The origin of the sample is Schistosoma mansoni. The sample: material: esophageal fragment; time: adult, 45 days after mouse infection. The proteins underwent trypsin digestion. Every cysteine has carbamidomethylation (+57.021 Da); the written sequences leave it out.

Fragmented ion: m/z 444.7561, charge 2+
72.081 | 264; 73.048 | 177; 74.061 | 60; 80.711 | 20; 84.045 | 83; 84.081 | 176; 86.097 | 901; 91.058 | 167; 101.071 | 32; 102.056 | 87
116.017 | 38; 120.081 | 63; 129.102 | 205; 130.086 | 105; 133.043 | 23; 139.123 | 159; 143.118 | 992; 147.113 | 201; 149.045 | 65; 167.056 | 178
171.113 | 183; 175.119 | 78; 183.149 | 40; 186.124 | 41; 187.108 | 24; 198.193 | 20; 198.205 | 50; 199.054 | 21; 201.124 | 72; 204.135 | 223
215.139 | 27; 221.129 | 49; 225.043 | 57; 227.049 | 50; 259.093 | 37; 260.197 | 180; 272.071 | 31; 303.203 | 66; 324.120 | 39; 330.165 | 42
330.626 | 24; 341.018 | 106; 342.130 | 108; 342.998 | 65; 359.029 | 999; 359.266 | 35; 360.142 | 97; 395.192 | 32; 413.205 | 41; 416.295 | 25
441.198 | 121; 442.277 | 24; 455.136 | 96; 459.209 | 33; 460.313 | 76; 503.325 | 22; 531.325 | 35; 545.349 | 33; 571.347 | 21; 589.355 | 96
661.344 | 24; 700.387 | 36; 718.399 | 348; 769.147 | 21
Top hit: GLEETVIK, 99%
Modifications: none
Explained intensity: 57%
Precursor neutral mass: 887.498 Da
Order not fixed by the main ion series: G1-L2
Annotation:
a2 143.118
immonium L/I 86.097
y6 718.399
immonium V 72.081
y1-H2O 129.102
y1 147.113
b2 171.113
y2 260.197
immonium K-NH3 84.081
int EET-H2O 342.130
y1-NH3 130.086
int EET 360.142
y5 589.355
immonium E 102.056
immonium E-H2O 84.045
y4 460.313
int TV 201.124
immonium T 74.061
int ETV 330.165
int EE 259.093
y6-H2O 700.387
y3 359.266
int EETV 459.209
y5-H2O 571.347